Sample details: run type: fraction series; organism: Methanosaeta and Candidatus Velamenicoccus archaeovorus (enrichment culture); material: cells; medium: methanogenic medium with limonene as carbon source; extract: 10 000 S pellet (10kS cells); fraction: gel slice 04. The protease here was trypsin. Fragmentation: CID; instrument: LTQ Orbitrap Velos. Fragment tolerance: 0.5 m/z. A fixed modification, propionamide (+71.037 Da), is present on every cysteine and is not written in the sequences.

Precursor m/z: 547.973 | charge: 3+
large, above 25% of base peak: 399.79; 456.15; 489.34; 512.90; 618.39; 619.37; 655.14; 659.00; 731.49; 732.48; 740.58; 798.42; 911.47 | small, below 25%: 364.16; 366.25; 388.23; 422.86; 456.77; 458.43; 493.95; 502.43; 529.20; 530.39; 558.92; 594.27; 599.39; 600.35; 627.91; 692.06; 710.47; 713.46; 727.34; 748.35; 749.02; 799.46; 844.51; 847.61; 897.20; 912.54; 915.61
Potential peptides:
#1 IQDEIQALIETQLK 99%
Elemental formula: C72H124N18O25
Monoisotopic mass: 1640.8985 Da
Explained intensity: 74%
Observed mass: 1640.897 Da
Stretches of unproven order: I1-I5, Q12-L13
Assignments: 366.25 = y_6 2+ | 388.23 = y_3 | 399.79 = b_7 2+ | 422.86 = y_7 2+ | 456.15 = b_8 2+ | 458.43 = y_8 2+ | 489.34 = y_4 | 512.90 = b_9 2+ | 599.39 = b_5 | 618.39 = y_5 | 619.37 = y_5 isotope | 627.91 = b_11 2+ | 692.06 = b_12 2+ or y_12-H2O 2+ | 713.46 = y_6-H2O | 727.34 = b_6 | 731.49 = y_6 | 732.48 = y_6 isotope | 748.35 = b_13 2+ | 798.42 = b_7 | 799.46 = b_7 isotope | 844.51 = y_7 | 911.47 = b_8 | 912.54 = b_8 isotope | 915.61 = y_8